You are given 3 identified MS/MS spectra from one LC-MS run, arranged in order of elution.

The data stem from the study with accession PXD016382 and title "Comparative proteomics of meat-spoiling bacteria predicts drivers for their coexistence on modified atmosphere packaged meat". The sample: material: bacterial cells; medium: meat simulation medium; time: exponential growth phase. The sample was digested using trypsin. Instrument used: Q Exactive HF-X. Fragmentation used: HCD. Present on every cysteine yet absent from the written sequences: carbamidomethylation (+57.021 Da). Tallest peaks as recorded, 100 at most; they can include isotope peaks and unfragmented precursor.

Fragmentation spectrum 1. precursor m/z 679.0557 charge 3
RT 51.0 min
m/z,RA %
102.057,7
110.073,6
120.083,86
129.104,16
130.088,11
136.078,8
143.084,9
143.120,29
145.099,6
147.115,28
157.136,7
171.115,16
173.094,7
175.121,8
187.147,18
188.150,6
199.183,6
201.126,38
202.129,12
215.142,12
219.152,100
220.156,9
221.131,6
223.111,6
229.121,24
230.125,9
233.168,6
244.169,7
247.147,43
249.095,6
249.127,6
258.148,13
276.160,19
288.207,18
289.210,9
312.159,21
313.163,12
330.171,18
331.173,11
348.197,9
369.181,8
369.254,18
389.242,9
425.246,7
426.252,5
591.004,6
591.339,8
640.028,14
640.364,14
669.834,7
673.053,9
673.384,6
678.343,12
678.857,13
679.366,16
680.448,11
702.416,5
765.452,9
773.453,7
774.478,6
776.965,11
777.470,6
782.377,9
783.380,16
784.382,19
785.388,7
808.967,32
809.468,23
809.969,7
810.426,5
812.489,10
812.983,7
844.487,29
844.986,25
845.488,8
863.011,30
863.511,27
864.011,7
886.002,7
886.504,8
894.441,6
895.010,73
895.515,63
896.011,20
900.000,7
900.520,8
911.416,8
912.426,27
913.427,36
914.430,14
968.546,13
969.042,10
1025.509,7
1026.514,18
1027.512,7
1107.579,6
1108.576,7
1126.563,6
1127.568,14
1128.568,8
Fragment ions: 147.115 [y1], 276.160 [y2], 389.242 [y3], 765.452 [y13++], 808.967 [y14++], 844.487 [y15++], 895.010 [y16++], 968.546 [y17++], 247.147 [b2], 348.197 [b3], 129.104 [y1-H2O], 130.088 [y1-NH3], 258.148 [y2-H2O], 776.965 [y14-CH4SO++], 812.489 [y15-CH4SO++], 863.011 [y16-CH4SO++], 886.002 [y16-H2O++], 219.152 [a2], 673.053 [precursor-H2O+++], 145.099 [TA-CO internal], 173.094 [TA internal], 187.147 [TI-CO internal], 215.142 [TI internal], 221.131 [FT-CO internal], 249.127 [FT internal], 102.057 [imm. E], 120.083 [imm. F], 188.150 [TI-CO internal 13C], 220.156 [a2 13C], 673.384 [precursor-H2O+++ 13C], 777.470 [y14-CH4SO++ 13C], 809.468 [y14++ 13C], 809.969 [y14++ 13C2], 812.983 [y15-CH4SO++ 13C], 844.986 [y15++ 13C], 845.488 [y15++ 13C2], 863.511 [y16-CH4SO++ 13C], 864.011 [y16-CH4SO++ 13C2], 886.504 [y16-H2O++ 13C], 895.515 [y16++ 13C], 896.011 [y16++ 13C2], 969.042 [y17++ 13C]
Top candidate: VFTASNVM[+15.9949]IRPSTILIEK, secure, 99%

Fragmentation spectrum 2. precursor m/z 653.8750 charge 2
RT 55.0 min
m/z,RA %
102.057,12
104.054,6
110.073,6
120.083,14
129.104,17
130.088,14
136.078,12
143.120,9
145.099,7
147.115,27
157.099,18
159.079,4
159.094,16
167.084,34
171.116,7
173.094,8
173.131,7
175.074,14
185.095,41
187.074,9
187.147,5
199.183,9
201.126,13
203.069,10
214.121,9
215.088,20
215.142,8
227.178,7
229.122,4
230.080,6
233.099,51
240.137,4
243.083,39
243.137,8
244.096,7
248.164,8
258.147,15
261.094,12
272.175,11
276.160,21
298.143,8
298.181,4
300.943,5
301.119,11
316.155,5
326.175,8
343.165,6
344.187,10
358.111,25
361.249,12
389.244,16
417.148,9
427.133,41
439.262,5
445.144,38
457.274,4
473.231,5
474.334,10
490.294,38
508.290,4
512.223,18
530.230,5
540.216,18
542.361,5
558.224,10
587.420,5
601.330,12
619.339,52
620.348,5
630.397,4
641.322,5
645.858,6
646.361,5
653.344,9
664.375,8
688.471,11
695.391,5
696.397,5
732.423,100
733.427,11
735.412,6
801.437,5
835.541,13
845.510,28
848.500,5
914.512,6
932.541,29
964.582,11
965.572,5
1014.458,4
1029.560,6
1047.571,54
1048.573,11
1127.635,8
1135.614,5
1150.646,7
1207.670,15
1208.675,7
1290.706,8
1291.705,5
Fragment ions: 147.115 [y1], 248.164 [y2], 361.249 [y3], 474.334 [y4], 587.420 [y5], 688.471 [y6], 835.541 [y7], 964.582 [y8], 1150.646 [y10], 1207.670 [y11], 157.099 [b2], 214.121 [b3], 343.165 [b4], 130.088 [y1-NH3], 129.104 [a2], 102.057 [imm. E], 120.083 [imm. F], 1208.675 [y11 13C]
Top candidate: VGGEEFTIILTK, probable, 90%
Another precursor seems to contribute: EMDSLLETIEK (2+, m/z 654.33): 261.094 [b2], 276.160 [y2], 389.244 [y3], 490.294 [y4], 619.339 [y5], 732.423 [y6], 845.510 [y7], 932.541 [y8], 1047.571 [y9]

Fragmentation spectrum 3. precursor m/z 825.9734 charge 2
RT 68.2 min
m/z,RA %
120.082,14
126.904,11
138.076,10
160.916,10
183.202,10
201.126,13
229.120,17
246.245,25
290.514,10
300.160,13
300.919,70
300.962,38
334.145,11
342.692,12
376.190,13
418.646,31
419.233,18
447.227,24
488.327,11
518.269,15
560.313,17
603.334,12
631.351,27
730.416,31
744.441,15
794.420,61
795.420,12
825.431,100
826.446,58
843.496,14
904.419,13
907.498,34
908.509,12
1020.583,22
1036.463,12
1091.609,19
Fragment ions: 794.420 [y8], 907.498 [y9], 1020.583 [y10], 1091.609 [y11], 300.160 [b3], 447.227 [b4], 560.313 [b5], 631.351 [b6], 744.441 [b7], 730.416 [y8-CH4SO], 843.496 [y9-CH4SO], 419.233 [a4], 334.145 [ADF internal], 376.190 [DFL internal], 120.082 [imm. F], 795.420 [y8 13C], 908.509 [y9 13C]
Top candidate: IADFLALIGATTGM[+15.9949]LK, probable, 90%